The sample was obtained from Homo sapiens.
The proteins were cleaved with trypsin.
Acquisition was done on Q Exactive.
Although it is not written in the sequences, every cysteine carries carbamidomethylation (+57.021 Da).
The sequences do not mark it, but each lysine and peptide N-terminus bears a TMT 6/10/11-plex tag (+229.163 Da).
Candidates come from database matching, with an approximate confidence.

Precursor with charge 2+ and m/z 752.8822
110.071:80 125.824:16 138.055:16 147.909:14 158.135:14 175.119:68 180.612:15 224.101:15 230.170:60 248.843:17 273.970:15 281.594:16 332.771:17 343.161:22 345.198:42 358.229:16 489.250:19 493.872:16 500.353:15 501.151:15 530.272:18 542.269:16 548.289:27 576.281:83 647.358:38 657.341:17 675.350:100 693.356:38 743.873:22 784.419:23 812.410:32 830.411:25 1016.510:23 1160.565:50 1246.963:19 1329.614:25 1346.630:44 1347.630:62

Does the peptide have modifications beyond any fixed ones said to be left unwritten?
The answer is no.

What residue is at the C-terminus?
Arginine (R).

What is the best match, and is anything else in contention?
1) DGSSVHSTTASAR (99%)

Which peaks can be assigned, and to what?
110.071 is immonium H; 175.119 is y1; 230.170 is tag ion; 345.198 is b1; 489.250 is b3; 542.269 is b9-H2O(2+); 548.289 is a4; 576.281 is b4; 647.358 is a5; 657.341 is b5-H2O; 675.350 is b5; 693.356 is y7; 743.873 is p-H2O(2+); 784.419 is a6; 812.410 is b6; 830.411 is y8; 1016.510 is y10; 1160.565 is y12

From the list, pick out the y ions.
y1, y7, y8, y10 and y12.

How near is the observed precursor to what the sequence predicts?
Error +1.2 ppm vs. calculated m/z 752.8813.